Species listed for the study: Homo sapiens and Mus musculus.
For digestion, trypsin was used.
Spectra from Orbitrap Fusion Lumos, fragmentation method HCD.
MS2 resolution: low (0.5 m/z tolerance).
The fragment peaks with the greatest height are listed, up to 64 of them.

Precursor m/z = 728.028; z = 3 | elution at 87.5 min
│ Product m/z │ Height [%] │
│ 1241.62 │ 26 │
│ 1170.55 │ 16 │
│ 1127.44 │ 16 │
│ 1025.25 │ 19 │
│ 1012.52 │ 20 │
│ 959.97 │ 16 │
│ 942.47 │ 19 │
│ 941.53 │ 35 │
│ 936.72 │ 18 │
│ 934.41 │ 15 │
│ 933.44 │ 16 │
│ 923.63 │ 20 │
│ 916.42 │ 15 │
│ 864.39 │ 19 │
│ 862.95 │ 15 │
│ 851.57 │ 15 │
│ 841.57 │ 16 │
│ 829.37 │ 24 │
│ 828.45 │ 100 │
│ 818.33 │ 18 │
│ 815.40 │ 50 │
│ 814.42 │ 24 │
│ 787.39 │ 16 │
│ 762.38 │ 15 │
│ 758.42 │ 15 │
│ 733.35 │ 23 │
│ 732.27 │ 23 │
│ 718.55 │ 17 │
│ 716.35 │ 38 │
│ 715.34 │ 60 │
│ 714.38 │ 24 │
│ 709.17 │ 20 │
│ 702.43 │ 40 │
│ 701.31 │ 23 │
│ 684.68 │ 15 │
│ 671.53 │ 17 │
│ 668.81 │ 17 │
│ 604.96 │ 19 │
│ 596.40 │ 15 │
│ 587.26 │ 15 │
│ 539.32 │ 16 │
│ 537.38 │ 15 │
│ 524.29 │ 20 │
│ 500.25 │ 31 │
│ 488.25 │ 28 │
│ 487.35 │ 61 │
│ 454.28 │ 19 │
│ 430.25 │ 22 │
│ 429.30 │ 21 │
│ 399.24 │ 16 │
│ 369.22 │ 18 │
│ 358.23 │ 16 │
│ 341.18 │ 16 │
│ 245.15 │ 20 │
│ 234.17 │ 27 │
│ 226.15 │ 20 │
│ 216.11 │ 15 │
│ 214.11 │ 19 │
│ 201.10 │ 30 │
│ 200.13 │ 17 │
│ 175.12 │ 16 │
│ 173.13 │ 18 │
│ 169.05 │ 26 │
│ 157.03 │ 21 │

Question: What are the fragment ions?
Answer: y2 +SK at 234.17, y4 +PV at 430.25, y5 +G at 487.35, y6 +C[+125.0477] at 715.34, y6^2+ at 358.23, y7 +L at 828.45, y8 +L at 941.53, y9 +A at 1012.52, b2 +GV at 157.03, b12 at 1170.55, b13 +A at 1241.62, b14-H2O^2+ at 668.81, b18-H2O^2+ at 916.42, a3 at 200.13, a5 at 429.30, y2-H2O or y4^2+ at 216.11, y7 isotope at 829.37, y8 isotope at 942.47

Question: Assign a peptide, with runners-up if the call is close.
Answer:
#1 GVAQTPGSVEEDALLC[+125.0477]GPVSK	99%